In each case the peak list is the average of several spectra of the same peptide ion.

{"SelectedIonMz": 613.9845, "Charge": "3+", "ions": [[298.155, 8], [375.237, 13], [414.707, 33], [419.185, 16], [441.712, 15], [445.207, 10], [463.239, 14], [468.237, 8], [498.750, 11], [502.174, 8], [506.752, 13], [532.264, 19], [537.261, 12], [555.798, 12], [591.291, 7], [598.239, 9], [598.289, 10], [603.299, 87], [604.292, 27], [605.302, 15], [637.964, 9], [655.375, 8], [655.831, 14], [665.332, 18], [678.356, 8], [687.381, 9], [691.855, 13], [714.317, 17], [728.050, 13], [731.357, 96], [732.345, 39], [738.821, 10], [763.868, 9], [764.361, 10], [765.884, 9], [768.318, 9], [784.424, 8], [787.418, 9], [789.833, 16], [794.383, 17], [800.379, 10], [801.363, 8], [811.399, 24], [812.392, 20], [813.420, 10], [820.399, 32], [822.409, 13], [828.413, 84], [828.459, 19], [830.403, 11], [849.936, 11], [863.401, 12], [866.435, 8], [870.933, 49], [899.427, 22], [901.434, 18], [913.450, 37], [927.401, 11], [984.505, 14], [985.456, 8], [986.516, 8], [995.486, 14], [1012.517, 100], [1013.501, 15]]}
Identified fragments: {"419.185": "y(3)", "532.264": "y(4)", "603.299": "y(5)", "731.357": "y(6)", "828.413": "y(7)", "414.707": "y(7)++", "763.868": "y(12)++", "820.399": "y(13)++", "870.933": "y(14)++", "784.424": "b(6)", "899.427": "b(7)", "1012.517": "b(8)", "506.752": "b(8)++", "714.317": "y(6)-NH3", "811.399": "y(7)-NH3", "984.505": "a(8)", "764.361": "y(12)++ isotope", "812.392": "y(7)-NH3 isotope"}
Rank 1: VTLFHWDLPQALEDR
Posterior probability: 99%
PTMs: none
Elemental formula: C85H126N22O24
Theoretical neutral mass: 1838.9315 Da
Share of listed intensity explained: 53%
Order taken from the database: F4-W6, E13-R15

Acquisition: Sample: Zea mays. Peptides were fragmented with CID.